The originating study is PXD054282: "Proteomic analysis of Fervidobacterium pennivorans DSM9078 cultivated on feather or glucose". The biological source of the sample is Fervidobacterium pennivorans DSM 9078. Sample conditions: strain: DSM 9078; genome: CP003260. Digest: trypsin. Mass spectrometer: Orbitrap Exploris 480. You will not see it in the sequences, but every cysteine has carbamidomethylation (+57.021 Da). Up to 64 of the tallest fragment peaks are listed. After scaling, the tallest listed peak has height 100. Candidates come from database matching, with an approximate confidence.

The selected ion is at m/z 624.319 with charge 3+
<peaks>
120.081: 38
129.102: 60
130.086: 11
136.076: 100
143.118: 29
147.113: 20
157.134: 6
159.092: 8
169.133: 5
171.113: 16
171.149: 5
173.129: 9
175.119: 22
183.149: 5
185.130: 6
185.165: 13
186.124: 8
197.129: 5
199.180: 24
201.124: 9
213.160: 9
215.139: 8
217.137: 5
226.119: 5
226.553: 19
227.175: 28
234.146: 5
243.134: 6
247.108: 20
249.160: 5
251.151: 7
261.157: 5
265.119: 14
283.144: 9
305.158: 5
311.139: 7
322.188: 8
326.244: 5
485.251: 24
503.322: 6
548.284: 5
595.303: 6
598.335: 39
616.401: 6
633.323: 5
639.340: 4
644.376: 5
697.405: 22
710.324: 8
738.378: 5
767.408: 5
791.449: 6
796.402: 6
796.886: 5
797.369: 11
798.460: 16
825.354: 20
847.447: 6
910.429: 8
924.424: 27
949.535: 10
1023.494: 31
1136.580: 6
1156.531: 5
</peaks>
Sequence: IGKYFEGDYTVIYFR (0.75); or IGKYFEGDYTVLYFR (0.25)
Leucine and isoleucine cannot be told apart here.
Measured neutral mass: 1869.935 Da
Explained peaks (top candidate): 136.076 (imm(Y)); 598.335 (y4); 120.081 (imm(F)); 143.118 (a2); 485.251 (y3); 697.405 (y5); 175.119 (y1); 798.460 (y6); 171.113 (b2); 910.429 (b8); 322.188 (y2); 305.158 (y2-NH3); 738.378 (b6); 1156.531 (b10-H2O)